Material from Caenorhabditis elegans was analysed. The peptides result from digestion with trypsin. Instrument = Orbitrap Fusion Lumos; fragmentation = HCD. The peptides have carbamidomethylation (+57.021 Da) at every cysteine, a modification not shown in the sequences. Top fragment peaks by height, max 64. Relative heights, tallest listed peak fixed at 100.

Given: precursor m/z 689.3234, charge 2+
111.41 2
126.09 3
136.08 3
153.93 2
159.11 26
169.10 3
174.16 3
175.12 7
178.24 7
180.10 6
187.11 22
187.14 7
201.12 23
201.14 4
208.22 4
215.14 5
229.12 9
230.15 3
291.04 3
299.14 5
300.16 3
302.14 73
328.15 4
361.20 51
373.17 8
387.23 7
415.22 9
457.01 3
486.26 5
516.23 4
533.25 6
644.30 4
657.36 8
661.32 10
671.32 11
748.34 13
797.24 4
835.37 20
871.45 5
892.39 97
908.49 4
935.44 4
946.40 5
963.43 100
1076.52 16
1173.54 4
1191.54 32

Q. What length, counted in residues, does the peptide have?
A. It has 13 residues.

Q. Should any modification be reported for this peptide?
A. No, nothing to report.

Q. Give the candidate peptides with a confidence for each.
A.
1. SVDIAGSSQGDWR: secure, 99%

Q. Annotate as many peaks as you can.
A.
159.11 → a2
169.10 → b2-H2O
175.12 → y1
187.11 → b2
201.12 → internal DI-CO
229.12 → internal DI
300.16 → internal DIA
302.14 → b3
361.20 → y2
387.23 → a4
415.22 → b4
486.26 → b5
533.25 → y4
748.34 → y6
835.37 → y7
892.39 → y8
946.40 → y9-NH3
963.43 → y9
1076.52 → y10
1173.54 → y11-H2O
1191.54 → y11

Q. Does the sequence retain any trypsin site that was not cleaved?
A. Missed sites: 0.

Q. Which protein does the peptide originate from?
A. Fibronectin type-III domain-containing protein (let-805, Q9UB28), residues 832 to 844.